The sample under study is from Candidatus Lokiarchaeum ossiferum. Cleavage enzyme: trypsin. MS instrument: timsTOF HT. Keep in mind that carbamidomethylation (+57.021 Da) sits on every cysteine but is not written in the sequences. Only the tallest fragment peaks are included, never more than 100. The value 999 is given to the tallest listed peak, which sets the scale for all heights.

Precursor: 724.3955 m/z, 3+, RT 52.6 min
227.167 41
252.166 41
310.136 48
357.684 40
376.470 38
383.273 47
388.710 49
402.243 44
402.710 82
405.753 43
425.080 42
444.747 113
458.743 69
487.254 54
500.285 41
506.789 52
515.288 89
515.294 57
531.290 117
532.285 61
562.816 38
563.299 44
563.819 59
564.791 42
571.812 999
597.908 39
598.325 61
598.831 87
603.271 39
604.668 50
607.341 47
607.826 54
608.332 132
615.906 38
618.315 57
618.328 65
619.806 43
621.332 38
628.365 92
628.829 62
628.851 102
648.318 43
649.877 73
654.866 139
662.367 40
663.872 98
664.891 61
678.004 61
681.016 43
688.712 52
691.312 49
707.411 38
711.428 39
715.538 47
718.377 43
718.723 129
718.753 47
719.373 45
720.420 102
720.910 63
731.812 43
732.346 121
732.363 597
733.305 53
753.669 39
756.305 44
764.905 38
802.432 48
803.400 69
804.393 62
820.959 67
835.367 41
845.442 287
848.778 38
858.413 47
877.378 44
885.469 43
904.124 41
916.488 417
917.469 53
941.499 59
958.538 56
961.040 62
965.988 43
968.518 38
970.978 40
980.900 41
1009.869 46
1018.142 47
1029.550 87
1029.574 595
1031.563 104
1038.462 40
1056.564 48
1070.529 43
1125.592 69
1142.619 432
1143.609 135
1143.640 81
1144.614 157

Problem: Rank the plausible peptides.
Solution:
* YSGERPIIIPSLINSEINR 0.99

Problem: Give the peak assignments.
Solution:
mz,ion
357.684,y(6)-H2O(2+)
402.243,y(3)
458.743,b(8)(2+)
515.288,b(9)(2+)
531.290,y(4)
562.816,y(10)-H2O(2+)
563.299,y(10)-NH3(2+)
563.819,b(10)(2+)
571.812,y(10)(2+)
598.325,b(11)-H2O(2+)
598.831,b(11)-H2O(2+) 13C
607.341,b(11)(2+)
618.315,y(5)
628.365,y(11)(2+)
654.866,b(12)-H2O(2+)
663.872,b(12)(2+)
718.723,parent-NH3(3+)
720.420,b(13)(2+)
732.363,y(6)
803.400,b(7)
820.959,b(15)(2+)
845.442,y(7)
885.469,b(16)(2+)
916.488,b(8)
941.499,y(8)-NH3
958.538,y(8)
961.040,y(17)(2+)
1029.574,b(9)
1125.592,y(10)-NH3
1142.619,y(10)

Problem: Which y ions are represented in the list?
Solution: y3, y4, y5, y6, y7, y8, y10, y11 and y17.

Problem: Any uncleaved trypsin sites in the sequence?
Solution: No, none.

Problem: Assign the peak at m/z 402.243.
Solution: That peak, m/z 402.243, is y(3): the last 3 residues (INR), charge 1+.